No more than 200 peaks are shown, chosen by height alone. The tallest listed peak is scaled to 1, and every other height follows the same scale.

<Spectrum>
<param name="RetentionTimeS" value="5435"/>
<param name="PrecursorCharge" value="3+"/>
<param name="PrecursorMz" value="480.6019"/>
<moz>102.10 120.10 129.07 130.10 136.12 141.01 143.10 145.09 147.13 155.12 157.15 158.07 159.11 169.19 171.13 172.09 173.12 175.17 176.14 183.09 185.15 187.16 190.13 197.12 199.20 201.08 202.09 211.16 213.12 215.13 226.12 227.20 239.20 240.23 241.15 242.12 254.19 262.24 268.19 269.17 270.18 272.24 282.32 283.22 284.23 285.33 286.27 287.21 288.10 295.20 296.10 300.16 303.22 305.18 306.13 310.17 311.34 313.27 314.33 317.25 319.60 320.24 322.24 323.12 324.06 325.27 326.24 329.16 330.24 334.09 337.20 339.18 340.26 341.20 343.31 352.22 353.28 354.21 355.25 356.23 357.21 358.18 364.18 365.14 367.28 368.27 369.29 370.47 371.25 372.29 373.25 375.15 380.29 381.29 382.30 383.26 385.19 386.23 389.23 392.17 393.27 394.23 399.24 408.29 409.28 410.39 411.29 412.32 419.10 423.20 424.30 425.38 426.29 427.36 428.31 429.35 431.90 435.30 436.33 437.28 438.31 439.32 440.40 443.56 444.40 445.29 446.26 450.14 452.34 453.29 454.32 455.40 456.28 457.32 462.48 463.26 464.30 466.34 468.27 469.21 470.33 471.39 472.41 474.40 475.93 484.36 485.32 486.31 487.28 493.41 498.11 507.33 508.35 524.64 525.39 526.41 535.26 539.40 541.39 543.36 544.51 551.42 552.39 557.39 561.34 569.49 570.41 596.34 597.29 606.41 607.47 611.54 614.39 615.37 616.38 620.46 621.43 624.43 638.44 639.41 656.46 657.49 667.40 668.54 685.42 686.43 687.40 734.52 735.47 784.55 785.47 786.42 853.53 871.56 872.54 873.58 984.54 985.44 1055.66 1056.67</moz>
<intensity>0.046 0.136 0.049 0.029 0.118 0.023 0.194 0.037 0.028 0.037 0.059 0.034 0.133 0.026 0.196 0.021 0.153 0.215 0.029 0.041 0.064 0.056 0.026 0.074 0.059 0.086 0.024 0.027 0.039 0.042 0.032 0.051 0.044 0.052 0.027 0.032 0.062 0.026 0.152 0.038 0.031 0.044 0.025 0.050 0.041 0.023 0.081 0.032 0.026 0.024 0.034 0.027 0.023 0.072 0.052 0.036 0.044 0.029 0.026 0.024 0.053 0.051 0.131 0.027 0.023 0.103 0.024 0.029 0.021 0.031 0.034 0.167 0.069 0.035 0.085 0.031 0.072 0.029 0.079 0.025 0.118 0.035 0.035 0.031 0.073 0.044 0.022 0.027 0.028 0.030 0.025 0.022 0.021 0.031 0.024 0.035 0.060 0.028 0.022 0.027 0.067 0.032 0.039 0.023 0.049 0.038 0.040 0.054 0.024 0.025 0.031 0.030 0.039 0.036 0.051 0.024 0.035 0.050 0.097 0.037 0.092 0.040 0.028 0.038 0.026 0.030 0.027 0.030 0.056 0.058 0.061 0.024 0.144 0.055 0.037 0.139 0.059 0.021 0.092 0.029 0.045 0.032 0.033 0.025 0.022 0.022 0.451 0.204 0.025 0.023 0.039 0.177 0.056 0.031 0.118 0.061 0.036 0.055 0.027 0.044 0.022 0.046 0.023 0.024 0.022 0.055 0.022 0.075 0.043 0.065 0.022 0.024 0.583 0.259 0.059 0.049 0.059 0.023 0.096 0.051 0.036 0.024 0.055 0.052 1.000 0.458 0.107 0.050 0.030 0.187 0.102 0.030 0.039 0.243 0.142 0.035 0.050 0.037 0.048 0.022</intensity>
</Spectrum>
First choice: VALTALSVAEYFR
Probability correct: 99%
Lower-ranked matches: -
Molecular formula: C67H106N16O19
Mass error: +1.3 ppm
Cleavages seen: 10 of 12
Protein: ATP synthase subunit beta (ATPB, A0A125YYY5)
Residues: 311-323
Taxon: Toxoplasma gondii
Explained peaks: 175.17 is y1 +R, 322.24 is y2 +F, 485.32 is y3 +Y, 614.39 is y4 +E, 685.42 is y5 +A, 343.31 is y5(2+), 784.55 is y6 +V, 871.56 is y7 +S, 436.33 is y7(2+), 984.54 is y8 +L, 1055.66 is y9 +A, 171.13 is b2 +VA, 456.28 is b5 +LTA, 569.49 is b6 +L, 656.46 is b7 +S, 468.27 is y3-NH3, 438.31 is b5-H2O, 638.44 is b7-H2O, 143.10 is a2, 120.10 is Imm-F, 136.12 is Imm-Y, 457.32 is b5 M+1, 469.21 is y3-NH3 M+1, 570.41 is b6 M+1, 615.37 is y4 M+1, 639.41 is b7-H2O M+1, 686.43 is y5 M+1, 785.47 is y6 M+1, 872.54 is y7 M+1, 985.44 is y8 M+1, 1056.67 is y9 M+1

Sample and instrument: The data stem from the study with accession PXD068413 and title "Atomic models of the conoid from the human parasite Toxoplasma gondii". The sample was prepared from Toxoplasma gondii. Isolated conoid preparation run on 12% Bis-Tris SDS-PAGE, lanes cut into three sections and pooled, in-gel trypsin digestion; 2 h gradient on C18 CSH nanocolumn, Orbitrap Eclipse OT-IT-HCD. The proteins underwent trypsin digestion. Instrument used: Orbitrap Eclipse. Fragment m/z values are accurate only to about 0.5.